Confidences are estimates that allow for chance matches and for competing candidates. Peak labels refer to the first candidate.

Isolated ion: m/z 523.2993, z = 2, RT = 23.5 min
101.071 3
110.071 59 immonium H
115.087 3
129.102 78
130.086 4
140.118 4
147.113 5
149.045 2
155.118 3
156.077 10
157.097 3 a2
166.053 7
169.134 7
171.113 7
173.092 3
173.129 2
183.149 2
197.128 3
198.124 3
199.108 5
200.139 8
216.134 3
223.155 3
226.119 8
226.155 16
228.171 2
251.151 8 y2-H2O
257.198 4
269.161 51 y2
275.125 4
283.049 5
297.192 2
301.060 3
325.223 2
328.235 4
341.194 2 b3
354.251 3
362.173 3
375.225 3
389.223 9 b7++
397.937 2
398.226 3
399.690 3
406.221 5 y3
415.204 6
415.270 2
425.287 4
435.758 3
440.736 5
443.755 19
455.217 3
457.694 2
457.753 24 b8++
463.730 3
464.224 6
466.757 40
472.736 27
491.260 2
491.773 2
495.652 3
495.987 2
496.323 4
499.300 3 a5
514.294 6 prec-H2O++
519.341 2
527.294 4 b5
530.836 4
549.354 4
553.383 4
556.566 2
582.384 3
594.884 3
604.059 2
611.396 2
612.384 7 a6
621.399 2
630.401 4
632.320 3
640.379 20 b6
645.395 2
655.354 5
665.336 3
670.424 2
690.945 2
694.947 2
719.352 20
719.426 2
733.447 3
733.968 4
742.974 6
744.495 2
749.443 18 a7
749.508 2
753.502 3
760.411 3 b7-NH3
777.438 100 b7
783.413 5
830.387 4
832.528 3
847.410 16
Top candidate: SPRSVIHHL
Conf.: fairly high, 95%
PTMs: none | Explained intensity: 40% | Protein: Elongator complex protein 1 (ELP1, O95163) | Neutral mass: 1044.584 Da | Residues the ladder does not order: S1-R3, S4-V5

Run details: In terms of species, the sample is from Homo sapiens. The study asks whether HLA class I presents immunogenic cryptic peptides from noncoding genomic regions in ovarian cancer. HLA-I immunopeptidomics combined with RNA sequencing was applied to five metastatic ovarian tumors, and prioritized cryptic peptides were tested for stimulation of autologous CD8+ T cells. Sample details: clinical group: metastatic ovarian cancer; extract: HLA class I immunopeptidome. The peptides went into the measurement without being digested by a protease. Acquired on Orbitrap Eclipse with HCD.